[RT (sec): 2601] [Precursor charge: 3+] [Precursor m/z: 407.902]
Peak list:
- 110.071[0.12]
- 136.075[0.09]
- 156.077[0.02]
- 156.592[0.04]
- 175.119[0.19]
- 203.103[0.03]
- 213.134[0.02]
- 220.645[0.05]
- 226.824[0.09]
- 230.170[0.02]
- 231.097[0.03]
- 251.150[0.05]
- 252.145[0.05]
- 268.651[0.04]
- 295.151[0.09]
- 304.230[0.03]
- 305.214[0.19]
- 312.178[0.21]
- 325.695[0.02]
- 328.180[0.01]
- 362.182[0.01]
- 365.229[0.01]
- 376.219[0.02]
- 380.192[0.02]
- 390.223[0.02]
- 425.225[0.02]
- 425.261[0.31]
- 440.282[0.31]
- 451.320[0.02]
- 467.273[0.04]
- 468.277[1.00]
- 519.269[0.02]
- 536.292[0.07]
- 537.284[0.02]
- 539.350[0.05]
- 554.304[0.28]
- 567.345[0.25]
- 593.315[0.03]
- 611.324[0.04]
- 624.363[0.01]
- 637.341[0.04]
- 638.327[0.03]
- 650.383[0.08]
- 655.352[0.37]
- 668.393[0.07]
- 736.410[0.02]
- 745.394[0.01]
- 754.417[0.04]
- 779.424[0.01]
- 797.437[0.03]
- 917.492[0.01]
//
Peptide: (tmtpro)-YVTELHR
Probability correct: 99%
Mods: a TMTpro tag on the N-terminus; Monoisotopic mass: 1220.6838 Da; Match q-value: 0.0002; Protein's organism: Bdellovibrio bacteriovorus; Residues whose order the peaks leave open: none
Labelled peaks: imm H 110.071, imm Y 136.075, y2++ 156.592, y1 175.119, int. TE-CO 203.103, y3++ 213.134, int. TE 231.097, int. LH 251.150, y6+++ 252.145, y4-H2O++ 268.651, y2-NH3 295.151, intact tag 305.214, y2 312.178, y5++ 328.180, int. ELH-H2O 362.182, int. ELH 380.192, y3 425.261, a1 440.282, b1 468.277, y4-H2O 536.292, a2 539.350, y4 554.304, b2 567.345, y5-H2O 637.341, y5-NH3 638.327, b3-H2O 650.383, y5 655.352, b3 668.393, y6-H2O 736.410, y6 754.417, b4-H2O 779.424, b4 797.437

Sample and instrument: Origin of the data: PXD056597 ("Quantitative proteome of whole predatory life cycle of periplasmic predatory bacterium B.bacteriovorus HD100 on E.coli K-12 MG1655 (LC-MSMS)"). The sample was taken from Bdellovibrio bacteriovorus HD100. The sample: strain: HD100 and K-12 MG1655; material: cell pellet; genotype: wild type; medium: Ca/HEPES buffer. The sample was digested using trypsin. Instrument | Orbitrap Fusion Lumos.